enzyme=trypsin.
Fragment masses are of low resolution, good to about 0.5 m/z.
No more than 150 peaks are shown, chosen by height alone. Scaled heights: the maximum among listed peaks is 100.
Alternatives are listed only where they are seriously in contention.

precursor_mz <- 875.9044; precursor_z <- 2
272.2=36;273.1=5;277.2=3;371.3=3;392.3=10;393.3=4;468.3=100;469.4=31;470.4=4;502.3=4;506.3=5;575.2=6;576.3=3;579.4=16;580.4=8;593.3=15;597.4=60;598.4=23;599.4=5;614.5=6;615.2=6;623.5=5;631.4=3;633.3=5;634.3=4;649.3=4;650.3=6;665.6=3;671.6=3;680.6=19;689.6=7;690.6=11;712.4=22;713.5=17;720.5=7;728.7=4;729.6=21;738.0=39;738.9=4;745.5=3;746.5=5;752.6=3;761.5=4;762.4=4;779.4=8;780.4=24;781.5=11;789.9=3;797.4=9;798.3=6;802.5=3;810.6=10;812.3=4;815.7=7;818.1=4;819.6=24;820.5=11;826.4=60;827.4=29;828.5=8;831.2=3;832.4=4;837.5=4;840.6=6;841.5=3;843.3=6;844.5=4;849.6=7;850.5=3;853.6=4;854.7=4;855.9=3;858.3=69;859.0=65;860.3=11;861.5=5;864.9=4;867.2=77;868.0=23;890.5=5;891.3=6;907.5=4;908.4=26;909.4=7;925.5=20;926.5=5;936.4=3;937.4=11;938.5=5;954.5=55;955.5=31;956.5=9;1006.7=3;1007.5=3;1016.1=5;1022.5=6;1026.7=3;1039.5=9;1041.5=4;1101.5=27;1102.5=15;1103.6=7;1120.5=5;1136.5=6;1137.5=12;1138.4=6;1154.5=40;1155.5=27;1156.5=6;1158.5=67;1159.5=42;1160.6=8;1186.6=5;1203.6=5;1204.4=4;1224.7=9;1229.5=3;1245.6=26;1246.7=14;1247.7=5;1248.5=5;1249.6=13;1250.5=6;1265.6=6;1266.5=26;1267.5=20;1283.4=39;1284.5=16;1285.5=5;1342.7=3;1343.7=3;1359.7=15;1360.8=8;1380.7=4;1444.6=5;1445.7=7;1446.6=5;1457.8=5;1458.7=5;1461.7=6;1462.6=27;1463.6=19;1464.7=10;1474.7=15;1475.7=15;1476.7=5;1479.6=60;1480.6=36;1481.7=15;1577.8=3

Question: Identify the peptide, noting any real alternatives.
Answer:
1) IYDNSGFQNDEPVPR, probability 0.99

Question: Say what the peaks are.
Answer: 272.2 is y2, 277.2 is b2, 371.3 is y3, 392.3 is b3, 468.3 is y4, 469.4 is y4 13C, 506.3 is b4, 575.2 is b5-H2O, 579.4 is y5-H2O, 580.4 is y5-H2O 13C, 593.3 is b5, 597.4 is y5, 598.4 is y5 13C, 633.3 is b6-NH3, 650.3 is b6, 680.6 is y12 2+, 712.4 is y6, 738.0 is y13 2+, 779.4 is b7-H2O, 780.4 is b7-NH3, 781.5 is b7-NH3 13C, 797.4 is b7, 798.3 is b7 13C, 819.6 is y14 2+, 826.4 is y7, 827.4 is y7 13C, 867.2 is parent-H2O 2+, 907.5 is b8-H2O, 908.4 is b8-NH3, 909.4 is b8-NH3 13C, 925.5 is b8, 926.5 is b8 13C, 936.4 is y8-H2O, 937.4 is y8-NH3, 938.5 is y8-NH3 13C, 954.5 is y8, 955.5 is y8 13C, 1039.5 is b9, 1101.5 is y9, 1102.5 is y9 13C, 1136.5 is b10-H2O, 1137.5 is b10-NH3, 1138.4 is b10-NH3 13C, 1154.5 is b10, 1155.5 is b10 13C, 1158.5 is y10, 1159.5 is y10 13C, 1245.6 is y11, 1246.7 is y11 13C, 1265.6 is b11-H2O, 1266.5 is b11-NH3, 1267.5 is b11-NH3 13C, 1283.4 is b11, 1284.5 is b11 13C, 1342.7 is y12-NH3, 1343.7 is y12-NH3 13C, 1359.7 is y12, 1360.8 is y12 13C, 1380.7 is b12, 1461.7 is b13-H2O, 1462.6 is b13-NH3, 1463.6 is b13-NH3 13C, 1474.7 is y13, 1475.7 is y13 13C, 1479.6 is b13, 1480.6 is b13 13C

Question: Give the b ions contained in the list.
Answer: b2, b3, b4, b5, b6, b7, b8, b9, b10, b11, b12 and b13.

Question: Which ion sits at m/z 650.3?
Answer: m/z 650.3 = b6; the first 6 residues (IYDNSG), charge 1+.

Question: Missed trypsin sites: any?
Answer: Count: 0.